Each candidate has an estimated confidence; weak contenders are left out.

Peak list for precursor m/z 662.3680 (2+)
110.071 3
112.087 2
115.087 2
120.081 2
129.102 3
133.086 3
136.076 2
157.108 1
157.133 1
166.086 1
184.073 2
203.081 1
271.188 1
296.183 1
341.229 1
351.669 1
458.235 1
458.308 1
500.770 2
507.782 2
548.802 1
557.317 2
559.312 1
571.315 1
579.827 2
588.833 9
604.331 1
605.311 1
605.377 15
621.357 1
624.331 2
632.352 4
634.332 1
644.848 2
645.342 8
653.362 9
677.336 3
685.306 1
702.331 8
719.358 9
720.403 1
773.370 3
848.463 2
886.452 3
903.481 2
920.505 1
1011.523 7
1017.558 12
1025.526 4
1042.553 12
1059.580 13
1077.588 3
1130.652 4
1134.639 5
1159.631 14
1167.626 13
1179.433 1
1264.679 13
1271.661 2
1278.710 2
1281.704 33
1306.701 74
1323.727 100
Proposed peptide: RRYQDAIRVF
Probability: 0.99
Runners-up: none close
Modified residues: none
Monoisotopic mass: 1322.7208 Da
Error: +0.5 ppm
Measured neutral mass: 1322.721 Da
Order taken from the database: A6-I7
Matched peaks:
166.09  y1
605.38  y5
720.40  y6
848.46  y7
1011.52  y8
1167.63  y9
604.33  b4
719.36  b5
903.48  b7
1059.58  b8
579.83  b9 2+
296.18  b2-NH3
702.33  b5-NH3
351.67  b5-NH3 2+
773.37  b6-NH3
886.45  b7-NH3
1042.55  b8-NH3
571.32  b9-NH3 2+
653.36  parent-H2O 2+
1323.73  parent
341.23  int AIR
112.09  Imm-R-NH3
120.08  Imm-F
136.08  Imm-Y

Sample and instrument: Sample source (organism): Homo sapiens. Sample conditions: material: lung tumor tissue; clinical group: non-small cell lung carcinoma; extract: MHC class I immunoprecipitation (W6/32), eluted peptides. Which protease was used? None; the peptides were measured undigested. The experiment used orbitrap as its mass spectrometer.